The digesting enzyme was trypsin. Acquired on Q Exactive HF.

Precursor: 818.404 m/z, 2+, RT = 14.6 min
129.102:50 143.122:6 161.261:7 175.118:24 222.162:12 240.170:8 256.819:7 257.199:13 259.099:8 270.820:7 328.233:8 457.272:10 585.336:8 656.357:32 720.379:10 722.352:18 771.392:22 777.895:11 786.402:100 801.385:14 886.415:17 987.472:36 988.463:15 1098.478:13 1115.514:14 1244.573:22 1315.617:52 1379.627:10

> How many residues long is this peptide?
A total of 14 residues.

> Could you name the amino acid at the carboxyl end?
It is arginine (R).

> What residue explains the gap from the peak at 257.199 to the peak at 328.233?
The two peaks differ by 71.034; this matches alanine (A), residue mass 71.037.

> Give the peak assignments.
175.118 [y1], 720.379 [y6], 1379.627 [y12], 257.199 [b2], 328.233 [b3], 457.272 [b4], 585.336 [b5], 987.472 [b9], 1244.573 [y11-CH4SO], 1315.617 [y12-CH4SO], 240.170 [b2-NH3], 722.352 [b13-H2O^2], 786.402 [precursor-CH4SO^2]

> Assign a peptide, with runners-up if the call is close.
1. KKAEQTDDAVEVM[Oxidation]R (prob. 0.99)

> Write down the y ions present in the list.
y1, y6 and y12.

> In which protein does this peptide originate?
DhaL domain-containing protein (SP_0443, A0A0H2UNS2, Streptococcus pneumoniae), residues 144 to 157.

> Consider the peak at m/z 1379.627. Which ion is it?
You are looking at y12 at m/z 1379.627, which corresponds to the last 12 residues (AEQTDDAVEVMR), charge 1+.

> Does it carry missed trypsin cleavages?
2, C-terminal to K1 and K2.